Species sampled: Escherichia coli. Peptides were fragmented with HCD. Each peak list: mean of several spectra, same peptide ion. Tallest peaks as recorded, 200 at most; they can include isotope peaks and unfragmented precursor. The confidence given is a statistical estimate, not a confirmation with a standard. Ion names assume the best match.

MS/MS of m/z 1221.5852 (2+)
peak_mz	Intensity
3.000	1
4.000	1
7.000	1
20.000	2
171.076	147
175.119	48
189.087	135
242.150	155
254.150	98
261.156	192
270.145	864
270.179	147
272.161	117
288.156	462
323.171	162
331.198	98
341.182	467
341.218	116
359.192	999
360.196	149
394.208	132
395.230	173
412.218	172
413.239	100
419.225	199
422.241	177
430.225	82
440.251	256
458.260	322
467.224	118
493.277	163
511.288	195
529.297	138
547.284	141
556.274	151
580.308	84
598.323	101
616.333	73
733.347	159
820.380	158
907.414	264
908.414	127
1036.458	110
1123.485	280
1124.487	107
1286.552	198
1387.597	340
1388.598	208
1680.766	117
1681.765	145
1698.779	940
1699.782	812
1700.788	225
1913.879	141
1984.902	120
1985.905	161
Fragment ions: b4 = 359.192 | y16 = 1698.779 | b3-H2O = 270.145 | y16 iso1 = 1699.782 | b4-H2O = 341.182 | b3 = 288.156 | y13 = 1387.597 | b5 = 458.260 | y11 = 1123.485 | y9 = 907.414 | b5-H2O = 440.251 | y16 iso2 = 1700.788 | y13 iso1 = 1388.598 | y4 = 419.225 | y12 = 1286.552 | b6-H2O = 511.288 | y2 = 261.156 | y19 iso1 = 1985.905 | y7 = 733.347 | y8 = 820.380 | int(AVA) = 242.150 | b4 iso1 = 360.196 | b2-H2O = 171.076 | int(VAV) = 270.179 | y16-NH3 = 1681.765 | y5 = 547.284 | y18 = 1913.879 | b6 = 529.297 | b2 = 189.087 | y9 iso1 = 908.414 | y19 = 1984.902 | int(TVA) = 272.161 | y16-H2O = 1680.766 | int(VAVA) = 341.218 | y10 = 1036.458 | y11 iso1 = 1124.487 | b7-H2O = 598.323 | int(PTIT) = 413.239 | int(TVA-H2O) = 254.150 | a4 = 331.198 | b7 = 616.333
ID: STVAVASQPTITYSESSGEQSANK
Chance of being right: 99%
Formula: C101H164N28O42
Calculated monoisotopic mass: 2441.1558 Da
Intensity explained: 88%
Bonds covered: 17 of 23
Protein match: Murein hydrolase activator NlpD (nlpD, P0ADA3)
Protein positions: 197-220
Protein's organism: Escherichia coli
Residues the ladder does not order: S1-T2, P9-I11, G18-E19, S21-A22, N23-K24